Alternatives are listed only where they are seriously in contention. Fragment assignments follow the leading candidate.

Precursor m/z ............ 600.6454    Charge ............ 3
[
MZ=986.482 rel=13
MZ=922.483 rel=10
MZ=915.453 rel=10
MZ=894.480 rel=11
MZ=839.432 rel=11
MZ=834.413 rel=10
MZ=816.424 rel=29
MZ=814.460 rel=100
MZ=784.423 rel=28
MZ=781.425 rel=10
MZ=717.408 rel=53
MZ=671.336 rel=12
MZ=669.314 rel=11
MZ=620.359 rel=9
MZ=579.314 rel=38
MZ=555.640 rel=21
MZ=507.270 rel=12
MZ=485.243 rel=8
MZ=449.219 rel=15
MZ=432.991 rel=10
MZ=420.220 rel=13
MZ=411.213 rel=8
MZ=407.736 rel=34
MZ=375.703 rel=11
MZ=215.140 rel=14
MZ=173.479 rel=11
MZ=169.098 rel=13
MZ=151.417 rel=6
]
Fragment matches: y4 at 507.270; y5 +I at 620.359; y6 +P at 717.408; y7 +P at 814.460; y7(2+) at 407.736; y14(2+) at 816.424; b2 +AP at 169.098; b8 at 839.432; b8(2+) at 420.220; b9 +M(+15.99) at 986.482; y14-64(2+) at 784.423; b8-18(2+) at 411.213; b9-64 at 922.483; precursor-64(3+) at 579.314
Sequences that fit:
1) APAVREQSM(+15.99)PPINFAR [0.90]
Modifications: oxidation on M9
Chemical formula: C78H126N24O23S
Theoretical neutral mass: 1798.9148 Da
Matched intensity: 70%
Backbone bonds with an ion: 6 of 15
Stretches of unproven order: A1-P2, A3-S8, N13-R16

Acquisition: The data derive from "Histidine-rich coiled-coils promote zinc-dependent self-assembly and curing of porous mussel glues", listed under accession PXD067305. The biological material was derived from Mytilus edulis. Enzyme used for proteolysis: trypsin. The instrument in this experiment was Orbitrap Fusion.